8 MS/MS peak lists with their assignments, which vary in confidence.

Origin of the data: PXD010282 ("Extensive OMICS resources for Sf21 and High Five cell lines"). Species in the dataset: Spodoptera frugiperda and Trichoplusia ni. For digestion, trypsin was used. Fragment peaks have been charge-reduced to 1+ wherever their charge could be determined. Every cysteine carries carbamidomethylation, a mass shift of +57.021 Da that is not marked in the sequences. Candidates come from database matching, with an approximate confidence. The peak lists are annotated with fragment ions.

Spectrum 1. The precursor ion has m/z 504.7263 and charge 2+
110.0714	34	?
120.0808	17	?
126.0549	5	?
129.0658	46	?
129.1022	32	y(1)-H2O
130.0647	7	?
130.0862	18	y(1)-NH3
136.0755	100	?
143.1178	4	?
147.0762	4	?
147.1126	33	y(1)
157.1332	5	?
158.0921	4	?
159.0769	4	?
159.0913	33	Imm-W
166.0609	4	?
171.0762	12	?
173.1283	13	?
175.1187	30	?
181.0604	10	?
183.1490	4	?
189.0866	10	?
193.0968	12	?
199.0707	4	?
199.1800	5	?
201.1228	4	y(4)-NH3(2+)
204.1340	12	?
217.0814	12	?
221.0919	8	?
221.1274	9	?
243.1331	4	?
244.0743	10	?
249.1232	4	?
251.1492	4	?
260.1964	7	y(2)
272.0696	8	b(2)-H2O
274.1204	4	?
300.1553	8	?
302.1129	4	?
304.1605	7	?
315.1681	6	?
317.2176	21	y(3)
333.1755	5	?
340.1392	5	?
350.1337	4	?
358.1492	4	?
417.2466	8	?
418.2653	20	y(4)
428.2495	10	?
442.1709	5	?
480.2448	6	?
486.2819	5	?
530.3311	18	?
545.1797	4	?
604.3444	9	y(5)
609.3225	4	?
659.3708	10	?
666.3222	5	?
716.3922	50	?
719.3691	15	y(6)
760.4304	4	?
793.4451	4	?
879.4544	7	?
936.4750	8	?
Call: ECDWTGLK (confidence 0.98)
Intensity explained: 25%; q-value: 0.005; Neutral mass: 1007.438 Da; Stretches of unproven order: E1-C2

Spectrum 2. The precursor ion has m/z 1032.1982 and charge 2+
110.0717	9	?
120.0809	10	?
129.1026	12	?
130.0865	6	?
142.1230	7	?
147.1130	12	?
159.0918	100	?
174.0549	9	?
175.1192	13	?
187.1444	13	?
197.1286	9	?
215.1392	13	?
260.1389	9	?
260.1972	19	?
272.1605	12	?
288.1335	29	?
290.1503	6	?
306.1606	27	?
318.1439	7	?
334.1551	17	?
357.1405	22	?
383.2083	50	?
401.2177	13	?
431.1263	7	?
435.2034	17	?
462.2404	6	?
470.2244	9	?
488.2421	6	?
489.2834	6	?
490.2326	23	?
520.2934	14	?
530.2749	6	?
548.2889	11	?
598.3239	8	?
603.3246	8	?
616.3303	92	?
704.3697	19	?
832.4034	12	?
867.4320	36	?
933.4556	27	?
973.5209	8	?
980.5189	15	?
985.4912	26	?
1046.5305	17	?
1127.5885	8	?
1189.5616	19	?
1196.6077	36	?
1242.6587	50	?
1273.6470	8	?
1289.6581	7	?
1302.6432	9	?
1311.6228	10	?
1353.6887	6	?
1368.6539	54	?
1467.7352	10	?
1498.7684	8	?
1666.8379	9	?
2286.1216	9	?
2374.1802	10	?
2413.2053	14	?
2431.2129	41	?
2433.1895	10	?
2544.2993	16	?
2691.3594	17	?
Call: no confident match
Neutral mass: 2062.382 Da

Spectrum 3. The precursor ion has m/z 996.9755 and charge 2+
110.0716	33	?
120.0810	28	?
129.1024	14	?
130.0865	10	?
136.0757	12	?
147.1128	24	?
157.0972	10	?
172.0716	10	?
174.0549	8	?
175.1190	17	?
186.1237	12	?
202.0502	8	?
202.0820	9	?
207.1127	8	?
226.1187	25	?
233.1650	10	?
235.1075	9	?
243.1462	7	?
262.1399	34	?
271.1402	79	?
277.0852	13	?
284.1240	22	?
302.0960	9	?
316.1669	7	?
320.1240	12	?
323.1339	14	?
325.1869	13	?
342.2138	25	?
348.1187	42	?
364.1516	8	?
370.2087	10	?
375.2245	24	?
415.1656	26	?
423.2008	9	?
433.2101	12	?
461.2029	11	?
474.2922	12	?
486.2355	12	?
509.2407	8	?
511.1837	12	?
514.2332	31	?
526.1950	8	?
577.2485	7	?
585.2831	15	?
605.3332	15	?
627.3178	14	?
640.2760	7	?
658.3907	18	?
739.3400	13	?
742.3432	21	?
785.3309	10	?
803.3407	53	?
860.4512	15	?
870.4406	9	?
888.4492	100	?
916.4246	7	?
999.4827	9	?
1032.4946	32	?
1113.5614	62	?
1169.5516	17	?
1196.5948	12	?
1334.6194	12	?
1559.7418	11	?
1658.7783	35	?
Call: no peptide assigned
Neutral mass: 1991.936 Da

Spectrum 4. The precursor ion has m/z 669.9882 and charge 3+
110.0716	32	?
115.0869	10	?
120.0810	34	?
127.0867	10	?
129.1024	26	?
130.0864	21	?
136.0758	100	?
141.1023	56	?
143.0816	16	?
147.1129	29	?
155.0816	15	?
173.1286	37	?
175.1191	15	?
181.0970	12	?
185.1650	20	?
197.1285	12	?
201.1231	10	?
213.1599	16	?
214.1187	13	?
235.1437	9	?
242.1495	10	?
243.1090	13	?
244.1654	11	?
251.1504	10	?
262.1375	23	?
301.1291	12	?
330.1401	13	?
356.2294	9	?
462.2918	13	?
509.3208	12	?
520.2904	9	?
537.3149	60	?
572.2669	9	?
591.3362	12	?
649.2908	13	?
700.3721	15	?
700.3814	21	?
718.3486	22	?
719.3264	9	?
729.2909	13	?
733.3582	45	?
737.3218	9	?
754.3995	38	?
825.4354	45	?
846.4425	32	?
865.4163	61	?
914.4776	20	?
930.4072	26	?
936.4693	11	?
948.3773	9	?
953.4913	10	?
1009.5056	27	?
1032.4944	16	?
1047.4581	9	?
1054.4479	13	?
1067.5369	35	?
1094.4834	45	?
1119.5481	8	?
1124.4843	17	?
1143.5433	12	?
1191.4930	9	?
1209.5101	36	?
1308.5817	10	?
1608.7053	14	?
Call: unassigned
Neutral mass: 2006.943 Da

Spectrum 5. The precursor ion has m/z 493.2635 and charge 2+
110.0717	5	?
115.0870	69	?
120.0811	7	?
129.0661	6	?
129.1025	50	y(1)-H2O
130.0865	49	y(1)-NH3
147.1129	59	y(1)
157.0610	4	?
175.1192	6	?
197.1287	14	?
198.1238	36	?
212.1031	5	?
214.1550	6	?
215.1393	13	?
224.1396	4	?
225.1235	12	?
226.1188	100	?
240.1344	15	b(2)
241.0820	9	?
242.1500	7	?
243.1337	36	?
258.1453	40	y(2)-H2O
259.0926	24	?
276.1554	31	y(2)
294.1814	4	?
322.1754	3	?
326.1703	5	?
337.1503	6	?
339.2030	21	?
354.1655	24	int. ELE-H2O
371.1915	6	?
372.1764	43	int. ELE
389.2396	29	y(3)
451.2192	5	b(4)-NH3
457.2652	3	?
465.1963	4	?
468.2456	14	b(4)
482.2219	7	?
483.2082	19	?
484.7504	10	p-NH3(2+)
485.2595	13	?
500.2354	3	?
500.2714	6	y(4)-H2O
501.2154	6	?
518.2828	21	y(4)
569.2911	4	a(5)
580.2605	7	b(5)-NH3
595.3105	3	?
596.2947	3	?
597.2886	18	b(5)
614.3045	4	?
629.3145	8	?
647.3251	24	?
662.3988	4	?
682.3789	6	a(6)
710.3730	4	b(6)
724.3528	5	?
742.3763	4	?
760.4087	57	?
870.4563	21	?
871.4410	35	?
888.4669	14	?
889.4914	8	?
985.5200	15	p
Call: (-17.03)-QKIDELEK (confidence 0.85)
Intensity explained: 41%; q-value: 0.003; Neutral mass: 984.512 Da; Stretches of unproven order: Q1-K2, I3-D4

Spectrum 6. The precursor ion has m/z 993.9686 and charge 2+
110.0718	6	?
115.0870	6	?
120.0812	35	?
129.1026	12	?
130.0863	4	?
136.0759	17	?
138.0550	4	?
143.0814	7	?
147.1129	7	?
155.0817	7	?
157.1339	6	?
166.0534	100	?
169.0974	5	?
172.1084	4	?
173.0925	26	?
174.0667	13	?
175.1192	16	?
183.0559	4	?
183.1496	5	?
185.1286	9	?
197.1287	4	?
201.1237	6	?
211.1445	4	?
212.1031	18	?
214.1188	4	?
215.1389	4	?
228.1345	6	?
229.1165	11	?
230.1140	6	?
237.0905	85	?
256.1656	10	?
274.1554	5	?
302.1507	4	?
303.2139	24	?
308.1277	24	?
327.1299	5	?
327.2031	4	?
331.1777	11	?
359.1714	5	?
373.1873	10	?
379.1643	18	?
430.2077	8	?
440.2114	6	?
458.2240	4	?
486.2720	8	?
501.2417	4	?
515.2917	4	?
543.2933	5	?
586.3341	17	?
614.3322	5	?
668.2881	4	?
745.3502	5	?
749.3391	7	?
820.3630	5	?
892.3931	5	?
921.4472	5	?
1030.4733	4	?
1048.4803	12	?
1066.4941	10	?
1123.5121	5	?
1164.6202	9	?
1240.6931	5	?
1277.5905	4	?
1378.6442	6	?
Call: no confident match
Neutral mass: 1985.923 Da

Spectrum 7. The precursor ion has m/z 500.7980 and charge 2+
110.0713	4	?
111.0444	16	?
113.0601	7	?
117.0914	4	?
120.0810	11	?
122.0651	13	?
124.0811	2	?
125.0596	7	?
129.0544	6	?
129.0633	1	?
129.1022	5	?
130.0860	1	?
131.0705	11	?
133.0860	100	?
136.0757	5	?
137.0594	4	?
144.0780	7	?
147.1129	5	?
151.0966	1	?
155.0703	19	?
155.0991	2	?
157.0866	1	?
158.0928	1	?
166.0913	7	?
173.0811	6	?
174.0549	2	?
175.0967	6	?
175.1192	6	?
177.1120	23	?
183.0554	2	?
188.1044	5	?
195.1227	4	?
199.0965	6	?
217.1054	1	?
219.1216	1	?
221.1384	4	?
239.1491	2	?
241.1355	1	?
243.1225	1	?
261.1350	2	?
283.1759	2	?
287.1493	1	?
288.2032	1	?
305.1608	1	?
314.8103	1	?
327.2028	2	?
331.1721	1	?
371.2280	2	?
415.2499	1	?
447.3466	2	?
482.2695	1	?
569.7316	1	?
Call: no confident match
Neutral mass: 999.581 Da

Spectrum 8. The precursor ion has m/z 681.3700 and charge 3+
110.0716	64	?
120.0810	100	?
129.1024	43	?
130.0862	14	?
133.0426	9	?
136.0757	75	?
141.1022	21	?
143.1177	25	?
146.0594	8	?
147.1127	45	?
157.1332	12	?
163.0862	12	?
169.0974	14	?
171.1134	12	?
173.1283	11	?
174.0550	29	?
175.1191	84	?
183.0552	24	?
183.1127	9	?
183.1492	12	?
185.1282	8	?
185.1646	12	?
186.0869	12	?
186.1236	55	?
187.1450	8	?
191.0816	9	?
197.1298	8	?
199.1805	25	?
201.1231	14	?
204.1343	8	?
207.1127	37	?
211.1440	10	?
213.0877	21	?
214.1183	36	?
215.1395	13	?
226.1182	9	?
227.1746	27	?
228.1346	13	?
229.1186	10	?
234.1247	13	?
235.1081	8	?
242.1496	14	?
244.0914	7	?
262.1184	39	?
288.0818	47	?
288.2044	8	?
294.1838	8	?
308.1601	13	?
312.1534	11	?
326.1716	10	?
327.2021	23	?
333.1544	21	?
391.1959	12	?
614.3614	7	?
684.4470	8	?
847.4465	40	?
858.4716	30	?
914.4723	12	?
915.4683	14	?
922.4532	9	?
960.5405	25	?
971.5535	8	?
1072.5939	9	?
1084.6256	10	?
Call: no reliable match
Neutral mass: 2041.088 Da